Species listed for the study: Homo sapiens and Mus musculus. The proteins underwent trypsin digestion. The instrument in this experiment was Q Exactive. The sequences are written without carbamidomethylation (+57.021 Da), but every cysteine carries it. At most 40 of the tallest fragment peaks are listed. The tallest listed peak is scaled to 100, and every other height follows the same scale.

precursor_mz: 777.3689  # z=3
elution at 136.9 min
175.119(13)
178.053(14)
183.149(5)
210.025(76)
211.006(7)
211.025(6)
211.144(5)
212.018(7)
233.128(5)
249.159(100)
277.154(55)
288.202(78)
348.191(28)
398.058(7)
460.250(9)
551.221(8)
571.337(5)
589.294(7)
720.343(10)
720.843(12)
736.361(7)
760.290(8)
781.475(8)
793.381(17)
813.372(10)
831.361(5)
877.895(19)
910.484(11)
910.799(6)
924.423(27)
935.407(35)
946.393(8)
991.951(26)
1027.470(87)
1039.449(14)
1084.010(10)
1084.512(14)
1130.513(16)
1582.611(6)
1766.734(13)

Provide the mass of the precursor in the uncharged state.
2329.085 Da, i.e. (m/z − 1.00728) × 3.

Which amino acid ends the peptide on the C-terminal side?
That is arginine (R).

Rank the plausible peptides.
YLALDEADRMIDMGFEGDIR
Match probability: 0.99
Alternative assignments: nothing close

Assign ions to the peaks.
175.119: y1, 249.159: a2, 277.154: b2, 288.202: y2, 348.191: b3, 460.250: y4, 589.294: y5, 720.343: y12^2, 720.843: y12^2 M+1, 736.361: y6, 793.381: y7, 813.372: y14^2, 877.895: y15^2, 924.423: y8, 935.407: y16^2, 991.951: y17^2, 1027.470: y18^2, 1039.449: y9, 1084.010: y19^2, 1084.512: y19^2 M+1

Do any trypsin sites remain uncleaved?
The sequence shows 1: after R9.

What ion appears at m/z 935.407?
You are looking at y16^2 at m/z 935.407, which corresponds to the last 16 residues (DEADRMIDMGFEGDIR), charge 2+.